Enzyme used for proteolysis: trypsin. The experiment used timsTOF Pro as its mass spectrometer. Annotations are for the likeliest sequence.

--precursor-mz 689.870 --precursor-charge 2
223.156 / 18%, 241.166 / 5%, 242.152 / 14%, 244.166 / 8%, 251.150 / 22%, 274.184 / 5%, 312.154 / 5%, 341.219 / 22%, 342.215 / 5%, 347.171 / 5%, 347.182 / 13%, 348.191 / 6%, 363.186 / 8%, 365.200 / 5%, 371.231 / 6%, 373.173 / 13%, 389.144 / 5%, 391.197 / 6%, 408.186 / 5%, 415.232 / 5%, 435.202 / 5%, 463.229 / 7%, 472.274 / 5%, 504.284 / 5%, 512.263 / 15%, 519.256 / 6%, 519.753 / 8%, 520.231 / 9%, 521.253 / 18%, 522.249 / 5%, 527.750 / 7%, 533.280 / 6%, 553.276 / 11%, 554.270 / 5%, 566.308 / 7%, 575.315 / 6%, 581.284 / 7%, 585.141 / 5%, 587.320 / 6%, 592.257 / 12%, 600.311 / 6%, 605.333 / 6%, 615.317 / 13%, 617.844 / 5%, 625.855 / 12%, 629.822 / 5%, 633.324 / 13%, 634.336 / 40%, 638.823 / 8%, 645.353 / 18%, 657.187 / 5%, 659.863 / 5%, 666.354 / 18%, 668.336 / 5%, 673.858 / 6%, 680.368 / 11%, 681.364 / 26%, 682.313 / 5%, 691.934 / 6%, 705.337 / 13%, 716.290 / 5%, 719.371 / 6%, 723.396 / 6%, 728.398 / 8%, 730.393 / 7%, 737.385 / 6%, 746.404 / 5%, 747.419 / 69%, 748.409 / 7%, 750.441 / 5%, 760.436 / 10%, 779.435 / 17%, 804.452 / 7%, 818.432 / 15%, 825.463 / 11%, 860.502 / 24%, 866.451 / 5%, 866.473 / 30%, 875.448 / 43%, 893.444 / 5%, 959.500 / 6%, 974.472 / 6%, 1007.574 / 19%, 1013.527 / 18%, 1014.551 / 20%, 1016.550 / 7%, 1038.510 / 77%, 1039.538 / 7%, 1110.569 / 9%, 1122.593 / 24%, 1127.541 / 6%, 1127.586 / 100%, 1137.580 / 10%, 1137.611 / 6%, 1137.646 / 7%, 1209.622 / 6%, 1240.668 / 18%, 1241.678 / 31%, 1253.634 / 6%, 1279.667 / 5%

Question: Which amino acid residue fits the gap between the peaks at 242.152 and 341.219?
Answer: It works out to 99.067, which fits valine (V) (residue mass 99.068).

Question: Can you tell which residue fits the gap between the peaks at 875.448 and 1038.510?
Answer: The step is 163.062; tyrosine (Y) has residue mass 163.063 and matches it.

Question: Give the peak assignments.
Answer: 363.186 [y3+ +SEK], 592.257 [y5+ +ND], 705.337 [y6+ +L], 818.432 [y7+ +L], 875.448 [y8+ +G], 1038.510 [y9+ +Y], 519.753 [y9++], 1137.580 [y10+ +V], 1279.667 [y12+ +AA], 242.152 [b3+ +VAA], 341.219 [b4+ +V], 504.284 [b5+ +Y], 1016.550 [b10+], 681.364 [p-NH3++], 391.197 [AVYG internal]

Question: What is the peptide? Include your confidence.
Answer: VAAVYGLLNDSEK
Confidence: 0.99
Lower-ranked matches: -
Looks chimeric with: EKDFIILSC[+57.0215]VR/2 at m/z 690.37, with 373.173 [b3+], 521.253 [y4+], 633.324 [b5+], 634.336 [y5+], 747.419 [y6+], 860.502 [y7+], 1007.574 [y8+], 1122.593 [y9+]